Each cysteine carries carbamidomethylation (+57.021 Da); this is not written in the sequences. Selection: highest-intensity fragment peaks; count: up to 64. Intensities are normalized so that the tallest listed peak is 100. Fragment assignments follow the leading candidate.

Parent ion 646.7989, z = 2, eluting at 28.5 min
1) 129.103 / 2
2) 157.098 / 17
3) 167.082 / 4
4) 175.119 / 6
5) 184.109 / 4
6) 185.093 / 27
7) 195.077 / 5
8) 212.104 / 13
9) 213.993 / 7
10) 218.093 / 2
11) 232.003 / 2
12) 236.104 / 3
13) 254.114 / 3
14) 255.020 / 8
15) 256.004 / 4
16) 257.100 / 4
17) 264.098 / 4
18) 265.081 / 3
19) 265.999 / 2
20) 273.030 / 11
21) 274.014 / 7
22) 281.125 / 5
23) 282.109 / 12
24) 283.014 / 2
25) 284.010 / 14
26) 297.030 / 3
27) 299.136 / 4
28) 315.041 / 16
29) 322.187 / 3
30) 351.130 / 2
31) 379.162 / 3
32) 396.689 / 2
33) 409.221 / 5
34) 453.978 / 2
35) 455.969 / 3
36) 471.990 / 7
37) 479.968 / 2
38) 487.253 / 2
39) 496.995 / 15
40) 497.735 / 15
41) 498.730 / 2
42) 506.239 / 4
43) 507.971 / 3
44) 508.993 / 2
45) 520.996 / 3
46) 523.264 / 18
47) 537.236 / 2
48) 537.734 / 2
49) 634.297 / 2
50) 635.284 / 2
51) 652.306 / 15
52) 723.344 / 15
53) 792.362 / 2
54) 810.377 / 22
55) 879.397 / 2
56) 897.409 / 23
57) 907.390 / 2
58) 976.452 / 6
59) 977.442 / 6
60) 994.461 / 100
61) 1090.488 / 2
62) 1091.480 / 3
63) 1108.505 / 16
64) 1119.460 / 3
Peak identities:
a2 157.098
b2-18 167.082
y1 175.119
internal PN-28 184.109
b2 185.093
internal PN 212.104
b3-18 281.125
b3-17 282.109
b3 299.136
y2 322.187
b4-17 379.162
y7-18^2 396.689
y3 409.221
y9^2 497.735
y4-17 506.239
y4 523.264
y5-18 634.297
y5-17 635.284
y5 652.306
y6 723.344
y7-18 792.362
y7 810.377
y8-18 879.397
y8 897.409
y9-18 976.452
y9-17 977.442
y9 994.461
y10-18 1090.488
y10-17 1091.480
y10 1108.505
Peptide candidates:
* SPNPSSAENSFR (prob. 0.99)
Molecular formula: C53H81N17O21; Calculated monoisotopic mass: 1291.5793 Da; Matched intensity: 70%; Bonds covered: 10 of 11; Order taken from the database: S1-P2

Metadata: Source organism: Homo sapiens. Fragmentation was done with HCD.